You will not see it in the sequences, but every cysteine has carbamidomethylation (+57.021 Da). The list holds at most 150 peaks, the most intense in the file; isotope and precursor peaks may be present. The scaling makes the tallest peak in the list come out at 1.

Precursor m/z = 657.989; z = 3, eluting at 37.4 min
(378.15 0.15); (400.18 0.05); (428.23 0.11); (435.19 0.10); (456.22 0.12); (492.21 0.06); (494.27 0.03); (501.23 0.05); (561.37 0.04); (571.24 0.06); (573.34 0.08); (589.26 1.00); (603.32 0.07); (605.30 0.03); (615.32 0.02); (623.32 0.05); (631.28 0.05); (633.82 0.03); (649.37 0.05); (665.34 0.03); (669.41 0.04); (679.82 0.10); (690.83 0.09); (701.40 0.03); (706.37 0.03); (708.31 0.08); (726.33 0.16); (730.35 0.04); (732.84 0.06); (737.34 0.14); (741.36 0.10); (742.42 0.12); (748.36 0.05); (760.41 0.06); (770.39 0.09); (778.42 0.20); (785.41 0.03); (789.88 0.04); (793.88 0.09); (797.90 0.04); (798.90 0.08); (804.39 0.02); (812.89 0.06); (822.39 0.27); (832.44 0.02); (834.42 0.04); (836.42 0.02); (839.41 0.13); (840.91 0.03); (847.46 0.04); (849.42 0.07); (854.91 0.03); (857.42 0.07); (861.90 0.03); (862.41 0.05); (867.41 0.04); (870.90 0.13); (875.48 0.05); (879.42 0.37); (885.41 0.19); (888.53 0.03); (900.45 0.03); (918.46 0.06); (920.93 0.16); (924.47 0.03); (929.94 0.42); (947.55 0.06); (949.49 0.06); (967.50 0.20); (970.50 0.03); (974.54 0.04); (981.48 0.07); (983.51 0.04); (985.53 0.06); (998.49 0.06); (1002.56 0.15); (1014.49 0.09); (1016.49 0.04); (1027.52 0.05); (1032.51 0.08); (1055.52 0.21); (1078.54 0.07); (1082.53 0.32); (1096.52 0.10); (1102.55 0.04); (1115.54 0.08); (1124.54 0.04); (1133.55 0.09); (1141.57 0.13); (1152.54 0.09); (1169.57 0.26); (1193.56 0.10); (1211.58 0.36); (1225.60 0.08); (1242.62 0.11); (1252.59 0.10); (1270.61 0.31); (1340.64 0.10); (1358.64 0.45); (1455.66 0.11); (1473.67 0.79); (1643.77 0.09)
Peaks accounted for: 400.18 (internal NGLD), 435.19 (y4), 456.22 (internal PGGPF), 492.21 (y5), 494.27 (internal DKLH), 589.26 (y6), 679.82 (y12^2+), 708.31 (y7-18), 726.33 (y7), 737.34 (y13^2+), 793.88 (y14^2+), 797.90 (b15^2+), 822.39 (y15^2+), 839.41 (y8), 870.90 (y16-17^2+), 879.42 (y16^2+), 920.93 (y17-18^2+), 929.94 (y17^2+), 949.49 (y9-18), 967.50 (y9), 1082.53 (y10), 1115.54 (b10-18), 1133.55 (b10), 1193.56 (y11-18), 1211.58 (y11), 1340.64 (y12-18), 1358.64 (y12), 1455.66 (y13-18), 1473.67 (y13), 1643.77 (y15)
First choice: ITNGLDFEDKLHPGGPFD
Confidence: 0.99
Modified residues: none
Monoisotopic mass: 1970.9374 Da
Bonds covered: 15 of 17
Stretches of unproven order: P16-D18

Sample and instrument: Organism(s): Arabidopsis thaliana. Sample conditions: strain: Col-0; time: 2.5 weeks growth; medium: soil, 16 hour photoperiod. The digestion used trypsin. Data acquired on Q Exactive.